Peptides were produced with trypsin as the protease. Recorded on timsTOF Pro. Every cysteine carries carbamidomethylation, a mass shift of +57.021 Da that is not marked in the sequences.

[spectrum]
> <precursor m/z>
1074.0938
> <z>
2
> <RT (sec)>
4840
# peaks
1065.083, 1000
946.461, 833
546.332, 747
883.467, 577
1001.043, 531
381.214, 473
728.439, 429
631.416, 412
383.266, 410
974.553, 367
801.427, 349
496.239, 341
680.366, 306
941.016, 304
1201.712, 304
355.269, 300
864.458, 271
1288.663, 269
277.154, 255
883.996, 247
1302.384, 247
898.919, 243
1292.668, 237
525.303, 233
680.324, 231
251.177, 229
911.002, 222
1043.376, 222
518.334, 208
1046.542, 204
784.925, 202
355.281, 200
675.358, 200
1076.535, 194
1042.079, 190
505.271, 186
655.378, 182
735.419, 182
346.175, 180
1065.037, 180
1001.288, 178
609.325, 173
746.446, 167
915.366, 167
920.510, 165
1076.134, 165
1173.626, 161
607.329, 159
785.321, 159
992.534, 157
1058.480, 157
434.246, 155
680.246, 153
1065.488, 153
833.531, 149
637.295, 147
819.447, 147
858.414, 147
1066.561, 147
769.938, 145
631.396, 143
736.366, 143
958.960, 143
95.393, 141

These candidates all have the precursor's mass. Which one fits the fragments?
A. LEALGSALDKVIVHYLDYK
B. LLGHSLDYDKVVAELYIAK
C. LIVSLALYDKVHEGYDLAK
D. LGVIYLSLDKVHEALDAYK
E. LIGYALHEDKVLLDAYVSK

The answer is D. Per candidate, the matched b and y ions number 2 for A, 1 for B, 3 for C, 16 for D and 1 for E.

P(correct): 0.99
Marked peaks: {"1065.083": "prec-H2O^2", "946.461": "y8", "546.332": "b5", "1001.043": "b18^2", "381.214": "y3", "728.439": "b7-H2O", "383.266": "b4", "974.553": "b9", "801.427": "y14^2", "496.239": "y4", "680.366": "y6", "1201.712": "b11", "355.269": "a4", "1288.663": "y11", "277.154": "int(IY)", "883.996": "b16^2", "911.002": "b17-NH3^2", "518.334": "a5", "609.325": "y5", "746.446": "b7", "1173.626": "y10", "992.534": "b18-NH3^2", "769.938": "b14^2", "736.366": "y13-NH3^2"}